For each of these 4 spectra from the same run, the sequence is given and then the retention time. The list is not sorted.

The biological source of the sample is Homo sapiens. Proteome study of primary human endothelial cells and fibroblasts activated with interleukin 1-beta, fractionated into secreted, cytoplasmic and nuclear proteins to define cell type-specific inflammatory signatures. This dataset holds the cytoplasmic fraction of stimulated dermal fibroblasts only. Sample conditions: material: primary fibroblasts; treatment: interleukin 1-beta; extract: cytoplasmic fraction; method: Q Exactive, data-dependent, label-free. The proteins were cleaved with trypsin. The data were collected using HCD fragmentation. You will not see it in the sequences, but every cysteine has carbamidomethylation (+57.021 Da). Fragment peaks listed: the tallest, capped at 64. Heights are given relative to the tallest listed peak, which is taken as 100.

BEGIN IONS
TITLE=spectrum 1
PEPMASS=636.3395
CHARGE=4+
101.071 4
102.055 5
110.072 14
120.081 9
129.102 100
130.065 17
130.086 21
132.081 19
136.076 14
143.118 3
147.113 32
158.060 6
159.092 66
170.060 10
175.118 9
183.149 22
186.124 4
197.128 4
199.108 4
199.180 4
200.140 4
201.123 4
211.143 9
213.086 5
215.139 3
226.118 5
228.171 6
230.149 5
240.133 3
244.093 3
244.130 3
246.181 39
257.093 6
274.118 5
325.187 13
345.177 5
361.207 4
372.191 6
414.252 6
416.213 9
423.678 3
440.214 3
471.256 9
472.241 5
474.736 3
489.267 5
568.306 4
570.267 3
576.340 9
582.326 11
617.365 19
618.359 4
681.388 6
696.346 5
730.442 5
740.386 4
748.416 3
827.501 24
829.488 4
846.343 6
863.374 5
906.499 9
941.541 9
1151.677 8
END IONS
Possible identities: {"WSNAKM[+15.9949]EIATKDPLNPIKQDVK": 0.99}
Peak assignments:
101.071,imm(Q)
102.055,imm(E)
129.102,y1-H2O+
130.086,y1-NH3+
147.113,y1+
159.092,imm(W)
183.149,int. PL-CO
200.140,int. AK
211.143,int. PL
213.086,int. DP
228.171,y2-H2O+
230.149,int. TK
244.093,int. QD
244.130,int. KD
246.181,y2+
274.118,b2+
325.187,int. PLN
345.177,int. TKD
361.207,y3+
414.252,y7++
416.213,int. ATKD
423.678,b7-NH3++
440.214,int. DPLN
471.256,y4-H2O+
472.241,y4-NH3+
489.267,y4+
570.267,b5-NH3+
576.340,y10++
582.326,int. PIKQD
617.365,y5+
681.388,int. PIKQDV
730.442,y6+
827.501,y7+
846.343,b7-NH3+
863.374,b7+
941.541,y8+
1151.677,y10+
RT: 55.1 min

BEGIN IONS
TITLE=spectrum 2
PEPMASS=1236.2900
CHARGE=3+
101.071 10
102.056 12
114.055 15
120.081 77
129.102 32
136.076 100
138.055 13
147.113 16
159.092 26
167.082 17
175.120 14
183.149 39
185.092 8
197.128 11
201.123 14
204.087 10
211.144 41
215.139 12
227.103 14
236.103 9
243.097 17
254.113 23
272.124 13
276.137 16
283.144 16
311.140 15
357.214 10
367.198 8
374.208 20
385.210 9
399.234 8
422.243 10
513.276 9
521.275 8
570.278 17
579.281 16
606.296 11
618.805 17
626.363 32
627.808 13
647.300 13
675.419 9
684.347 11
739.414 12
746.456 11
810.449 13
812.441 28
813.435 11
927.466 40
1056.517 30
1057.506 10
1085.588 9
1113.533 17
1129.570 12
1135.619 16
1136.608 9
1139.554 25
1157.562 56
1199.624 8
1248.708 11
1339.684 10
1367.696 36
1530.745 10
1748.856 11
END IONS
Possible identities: {"RLENIWDETPLYFAPSSLFDLNFQAGFLM[+15.9949]KK": 0.99}
Peak assignments:
101.071,imm(Q)
102.056,imm(E)
120.081,imm(F)
129.102,y1-H2O+
136.076,imm(Y)
147.113,y1+
159.092,imm(W)
167.082,int. PS-H2O
183.149,int. PL-CO
185.092,int. PS
201.123,int. SL
211.144,int. PL
254.113,int. PSS-H2O
272.124,int. PSS
276.137,int. M[+15.9949]K
283.144,int. YF-CO
311.140,int. YF
374.208,int. PLY
385.210,int. PSSL
399.234,b3+
422.243,y3+
513.276,b4+
521.275,int. PLYF
570.278,b9-H2O++
579.281,b9++
618.805,b10-H2O++
626.363,b5+
627.808,b10++
647.300,int. PSSLFD
675.419,y6-CH4SO+
684.347,b11++
739.414,y6+
746.456,y7-CH4SO+
810.449,y7+
812.441,b6+
927.466,b7+
1056.517,b8+
1085.588,y9+
1129.570,a9+
1135.619,y10-CH4SO+
1139.554,b9-H2O+
1157.562,b9+
1199.624,y10+
1248.708,y11-CH4SO+
1367.696,b11+
1530.745,b12+
1748.856,b14+
RT: 234.1 min

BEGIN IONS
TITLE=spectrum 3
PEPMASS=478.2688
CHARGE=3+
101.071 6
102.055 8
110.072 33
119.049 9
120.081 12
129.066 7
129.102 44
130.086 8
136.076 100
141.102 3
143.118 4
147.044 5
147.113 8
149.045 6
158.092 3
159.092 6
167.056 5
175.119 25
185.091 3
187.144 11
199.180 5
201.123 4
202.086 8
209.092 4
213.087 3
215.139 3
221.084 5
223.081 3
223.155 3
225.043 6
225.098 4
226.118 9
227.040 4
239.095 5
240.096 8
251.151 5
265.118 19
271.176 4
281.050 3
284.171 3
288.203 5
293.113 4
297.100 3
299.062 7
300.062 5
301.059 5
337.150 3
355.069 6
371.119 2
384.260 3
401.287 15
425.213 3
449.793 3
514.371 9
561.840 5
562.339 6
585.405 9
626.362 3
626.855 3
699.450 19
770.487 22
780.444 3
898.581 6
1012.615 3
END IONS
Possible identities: {"YEQNKANALLIR": 0.99}
Peak assignments:
101.071,imm(Q)
102.055,imm(E)
136.076,imm(Y)
158.092,y1-NH3+
175.119,y1+
265.118,a2+
271.176,y2-NH3+
288.203,y2+
293.113,b2+
384.260,y3-NH3+
401.287,y3+
449.793,y8++
514.371,y4+
585.405,y5+
626.362,y11-H2O++
626.855,y11-NH3++
699.450,y6+
770.487,y7+
898.581,y8+
RT: 29.0 min

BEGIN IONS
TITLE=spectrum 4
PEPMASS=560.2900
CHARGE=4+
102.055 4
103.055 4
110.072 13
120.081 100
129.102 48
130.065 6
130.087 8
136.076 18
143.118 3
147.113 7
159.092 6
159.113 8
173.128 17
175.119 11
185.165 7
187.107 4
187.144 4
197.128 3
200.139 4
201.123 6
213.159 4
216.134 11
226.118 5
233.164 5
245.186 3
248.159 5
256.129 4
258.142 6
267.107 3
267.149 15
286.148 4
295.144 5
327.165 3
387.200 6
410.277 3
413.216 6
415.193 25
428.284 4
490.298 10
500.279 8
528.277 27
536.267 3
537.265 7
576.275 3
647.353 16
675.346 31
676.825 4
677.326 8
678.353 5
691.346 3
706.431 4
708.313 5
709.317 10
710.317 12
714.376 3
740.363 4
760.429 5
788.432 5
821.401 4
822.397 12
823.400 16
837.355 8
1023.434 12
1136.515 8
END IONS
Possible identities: {"REELFIVSKLWCTYHEK": 0.99}
Peak assignments:
102.055,imm(E)
110.072,imm(H)
120.081,imm(F)
129.102,y1-H2O+
130.087,y1-NH3+
136.076,imm(Y)
147.113,y1+
159.092,imm(W)
159.113,int. VS-CO
185.165,int. IV-CO
187.107,int. VS
213.159,int. IV
216.134,int. SK
256.129,b4-NH3++
258.142,y2-H2O+
267.107,int. HE
286.148,b2+
387.200,a3+
413.216,y3+
415.193,b3+
428.284,int. IVSK
500.279,a4+
528.277,b4+
576.275,y4+
647.353,a5+
675.346,b5+
677.326,y5+
760.429,a6+
788.432,b6+
837.355,y6+
1023.434,y7+
1136.515,y8+
RT: 133.6 min